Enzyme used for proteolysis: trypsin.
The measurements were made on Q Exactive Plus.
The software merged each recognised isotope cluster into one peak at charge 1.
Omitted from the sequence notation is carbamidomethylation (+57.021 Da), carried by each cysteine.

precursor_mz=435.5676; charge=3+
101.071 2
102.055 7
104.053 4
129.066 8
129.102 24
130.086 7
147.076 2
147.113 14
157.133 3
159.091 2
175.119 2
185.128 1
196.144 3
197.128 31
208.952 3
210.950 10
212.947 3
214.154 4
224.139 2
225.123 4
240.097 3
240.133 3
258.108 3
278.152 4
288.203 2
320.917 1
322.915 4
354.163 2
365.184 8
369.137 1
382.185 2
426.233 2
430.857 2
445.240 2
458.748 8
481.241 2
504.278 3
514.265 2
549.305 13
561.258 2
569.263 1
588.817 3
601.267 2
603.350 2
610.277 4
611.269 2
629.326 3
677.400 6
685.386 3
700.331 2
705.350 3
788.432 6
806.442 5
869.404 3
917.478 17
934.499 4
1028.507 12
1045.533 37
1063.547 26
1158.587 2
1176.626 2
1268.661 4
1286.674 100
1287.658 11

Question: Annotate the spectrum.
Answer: 101.071: a1; 102.055: E immonium; 104.053: M immonium; 129.102: y1-H2O; 130.086: y1-NH3; 147.113: y1; 157.133: internal LA-CO; 185.128: internal LA; 214.154: a2; 224.139: b2-H2O; 225.123: b2-NH3; 240.097: internal EQ-H2O; 258.108: internal EQ; 278.152: y2; 354.163: b3-NH3; 365.184: y3; 426.233: b7-H2O++; 458.748: y8-H2O++; 481.241: b4-H2O; 549.305: y5; 588.817: y10++; 610.277: b5-H2O; 611.269: b5-NH3; 677.400: y6; 788.432: y7-H2O; 806.442: y7; 917.478: y8-NH3; 934.499: y8; 1045.533: y9-H2O; 1063.547: y9; 1158.587: b10; 1176.626: y10

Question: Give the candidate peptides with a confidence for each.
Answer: QIEQEKLASMK
Certainty: almost certain